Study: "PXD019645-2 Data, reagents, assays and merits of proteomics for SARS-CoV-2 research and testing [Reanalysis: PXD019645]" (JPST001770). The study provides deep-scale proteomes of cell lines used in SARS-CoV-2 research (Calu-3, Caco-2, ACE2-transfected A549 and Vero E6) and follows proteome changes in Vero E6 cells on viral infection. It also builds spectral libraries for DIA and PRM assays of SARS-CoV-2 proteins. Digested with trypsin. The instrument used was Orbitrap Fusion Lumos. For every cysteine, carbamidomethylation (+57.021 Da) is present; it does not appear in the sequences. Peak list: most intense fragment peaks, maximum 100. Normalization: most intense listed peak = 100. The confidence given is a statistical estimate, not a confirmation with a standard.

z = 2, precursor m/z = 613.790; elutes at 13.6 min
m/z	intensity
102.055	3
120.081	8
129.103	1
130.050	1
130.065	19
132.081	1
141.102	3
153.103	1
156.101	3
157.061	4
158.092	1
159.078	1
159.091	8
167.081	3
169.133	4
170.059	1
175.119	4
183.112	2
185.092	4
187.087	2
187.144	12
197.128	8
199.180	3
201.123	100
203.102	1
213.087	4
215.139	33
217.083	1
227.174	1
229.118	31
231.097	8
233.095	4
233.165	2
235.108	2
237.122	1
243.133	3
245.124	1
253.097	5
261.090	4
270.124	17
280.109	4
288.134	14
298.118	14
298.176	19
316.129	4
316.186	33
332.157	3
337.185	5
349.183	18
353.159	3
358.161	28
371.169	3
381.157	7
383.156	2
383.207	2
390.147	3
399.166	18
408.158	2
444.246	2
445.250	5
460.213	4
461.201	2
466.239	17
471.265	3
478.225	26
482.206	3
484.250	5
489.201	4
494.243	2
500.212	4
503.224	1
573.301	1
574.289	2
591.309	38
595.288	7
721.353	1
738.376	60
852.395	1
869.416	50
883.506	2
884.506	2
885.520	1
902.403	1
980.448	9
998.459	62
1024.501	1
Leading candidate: DIEMFLESSR
How sure: very high
Also possible: none
Chemical formula: C52H83N13O19S | Calculated mass: 1225.5649 Da | Cleavages seen: 7 of 9 | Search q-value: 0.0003 | Precursor neutral mass: 1225.565 Da
Matched peaks:
ion	m/z
a2	201.123
y8	998.459
y6	738.376
y7	869.416
y5	591.309
IE-CO internal	215.139
b2	229.118
b3	358.161
y4	478.225
y3	349.183
y8-H2O	980.448
F immonium	120.081
y1	175.119
EM-CO internal	233.095
b4	489.201
EM internal	261.090
y4-H2O	460.213
E immonium	102.055
IE internal	243.133
y3-NH3	332.157
EMF-H2O internal	390.147
EMF internal	408.158
y4-NH3	461.201
y2-NH3	245.124
y7-NH3	852.395
y6-NH3	721.353
ES internal	217.083
y1-NH3	158.092
y5-H2O	573.301